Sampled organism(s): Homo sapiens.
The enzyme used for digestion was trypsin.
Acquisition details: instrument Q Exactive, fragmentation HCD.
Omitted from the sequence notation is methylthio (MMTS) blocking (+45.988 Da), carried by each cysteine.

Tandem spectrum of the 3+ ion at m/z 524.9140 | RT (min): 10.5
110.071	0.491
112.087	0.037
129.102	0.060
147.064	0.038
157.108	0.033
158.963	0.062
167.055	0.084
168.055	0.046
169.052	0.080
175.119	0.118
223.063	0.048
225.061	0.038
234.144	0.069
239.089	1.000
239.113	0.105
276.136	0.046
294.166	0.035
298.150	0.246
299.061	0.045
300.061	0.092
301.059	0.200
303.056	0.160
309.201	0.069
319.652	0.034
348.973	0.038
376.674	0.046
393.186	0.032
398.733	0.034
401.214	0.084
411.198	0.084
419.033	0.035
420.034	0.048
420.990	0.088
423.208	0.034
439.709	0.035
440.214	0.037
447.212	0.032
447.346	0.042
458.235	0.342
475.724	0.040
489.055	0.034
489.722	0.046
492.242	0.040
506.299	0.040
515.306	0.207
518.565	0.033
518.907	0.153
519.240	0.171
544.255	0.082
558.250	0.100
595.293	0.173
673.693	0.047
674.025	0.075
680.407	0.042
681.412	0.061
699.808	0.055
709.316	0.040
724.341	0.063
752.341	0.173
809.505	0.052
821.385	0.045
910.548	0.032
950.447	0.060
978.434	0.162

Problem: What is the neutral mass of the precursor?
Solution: 1571.720 Da, calculated as (m/z − 1.00728) × 3.

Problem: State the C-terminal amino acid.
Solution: Arginine, written R.

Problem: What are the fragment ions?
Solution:
mz,ion
175.119,y1 +R
401.214,y3 +PE
458.235,y4 +G
595.293,y5 +H
298.150,y5 2+
724.341,y6 +E
821.385,y7 +P
411.198,y7 2+
439.709,y8 2+ +G
294.166,b2 +RH
423.208,b3 +E
276.136,b4 2+ +Q
319.652,b5 2+ +S
752.341,b7 +GG
376.674,b7 2+
978.434,b9 +PE
489.722,b9 2+
558.250,b10 2+ +H
699.808,b13 2+ +GPE
157.108,y1-H2O
950.447,a9
518.907,p-H2O 3+
519.240,p-NH3 3+
110.071,imm(H)
112.087,imm(R-NH3)
440.214,y8 2+ isotope

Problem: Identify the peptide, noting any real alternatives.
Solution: RHEQSGGPEHGPER
Match probability: 0.99

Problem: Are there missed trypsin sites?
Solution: 1, after R1.

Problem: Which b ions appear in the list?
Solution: b2, b3, b4, b5, b7, b9, b10 and b13.

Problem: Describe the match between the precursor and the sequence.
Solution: From the calculated m/z, 524.9136, an error of +0.8 ppm follows.

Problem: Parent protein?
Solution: pre-mRNA 3' end processing protein WDR33 (WDR33, Q9C0J8), residues 974 to 987.